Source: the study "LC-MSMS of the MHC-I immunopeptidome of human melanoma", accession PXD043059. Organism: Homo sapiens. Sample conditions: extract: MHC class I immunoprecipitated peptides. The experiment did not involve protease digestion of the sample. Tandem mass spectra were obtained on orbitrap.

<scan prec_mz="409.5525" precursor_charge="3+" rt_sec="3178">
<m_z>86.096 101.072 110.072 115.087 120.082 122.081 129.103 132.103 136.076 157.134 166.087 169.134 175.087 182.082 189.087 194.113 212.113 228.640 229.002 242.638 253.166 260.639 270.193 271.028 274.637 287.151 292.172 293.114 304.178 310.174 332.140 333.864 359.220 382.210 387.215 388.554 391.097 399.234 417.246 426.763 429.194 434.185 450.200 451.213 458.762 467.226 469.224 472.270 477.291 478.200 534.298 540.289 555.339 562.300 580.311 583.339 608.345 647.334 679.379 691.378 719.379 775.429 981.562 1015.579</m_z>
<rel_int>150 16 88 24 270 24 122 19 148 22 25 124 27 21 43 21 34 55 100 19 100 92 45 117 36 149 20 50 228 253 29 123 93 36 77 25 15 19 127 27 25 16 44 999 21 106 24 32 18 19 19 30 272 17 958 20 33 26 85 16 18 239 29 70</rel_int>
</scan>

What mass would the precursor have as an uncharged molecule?
1225.636 Da, found by subtracting 1.00728 from the m/z and multiplying the difference by 3.

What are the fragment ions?
182.082 y1; 467.226 y3; 580.311 y4; 679.379 y5; 540.289 y8^2; 304.178 b2; 451.213 b3; 274.637 b4^2; 647.334 b5; 458.762 b7^2; 293.114 y2-H2O; 450.200 y3-NH3; 562.300 y4-H2O; 287.151 b2-NH3; 387.215 b3-CH4SO; 434.185 b3-NH3; 583.339 b5-CH4SO; 981.562 b8-CH4SO; 270.193 int(LR); 399.234 int(LRE); 86.096 immonium L/I; 120.082 immonium F; 136.076 immonium Y

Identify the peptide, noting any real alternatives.
FRM[Oxidation]PVLREY
Confidence: very high

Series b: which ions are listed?
b2, b3, b4, b5 and b7.

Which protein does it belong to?
Diacylglycerol O-acyltransferase 2 (DGAT2, Q96PD7), residues 199 to 207.

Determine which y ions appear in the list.
y1, y3, y4, y5 and y8.

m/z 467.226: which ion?
The ion at m/z 467.226 is y3, corresponding to the last 3 residues (REY), charge 1+.